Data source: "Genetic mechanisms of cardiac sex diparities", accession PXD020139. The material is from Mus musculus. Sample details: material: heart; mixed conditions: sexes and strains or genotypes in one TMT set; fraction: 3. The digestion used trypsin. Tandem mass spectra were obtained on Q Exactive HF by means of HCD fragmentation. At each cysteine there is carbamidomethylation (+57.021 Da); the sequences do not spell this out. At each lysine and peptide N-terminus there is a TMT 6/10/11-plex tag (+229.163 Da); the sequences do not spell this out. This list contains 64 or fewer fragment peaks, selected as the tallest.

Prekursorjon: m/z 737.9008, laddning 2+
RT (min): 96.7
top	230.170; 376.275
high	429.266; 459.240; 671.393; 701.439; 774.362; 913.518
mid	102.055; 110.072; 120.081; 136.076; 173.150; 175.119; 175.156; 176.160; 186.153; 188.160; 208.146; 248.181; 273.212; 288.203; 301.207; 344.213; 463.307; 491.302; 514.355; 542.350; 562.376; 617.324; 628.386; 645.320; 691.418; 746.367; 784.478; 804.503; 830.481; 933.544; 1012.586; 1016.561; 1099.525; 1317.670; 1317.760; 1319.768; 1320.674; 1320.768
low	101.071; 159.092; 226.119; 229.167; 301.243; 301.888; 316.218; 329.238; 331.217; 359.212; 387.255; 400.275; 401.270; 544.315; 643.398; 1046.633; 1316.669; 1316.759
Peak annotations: 376.28 is y1 | 491.30 is y2 | 701.44 is y4 | 830.48 is y5 | 1016.56 is y6 | 344.21 is b1 | 459.24 is b2 | 645.32 is b3 | 774.36 is b4 | 1099.53 is b7 | 316.22 is a1 | 617.32 is a3 | 746.37 is a4 | 102.06 is imm. E | 159.09 is imm. W | 230.17 is whole tag
Potential peptides: {"NDWEPLDK": "firm"}
Calculated monoisotopic mass: 1473.7869 Da
Matched intensity: 50%
Species: Mus musculus
Observed mass: 1473.787 Da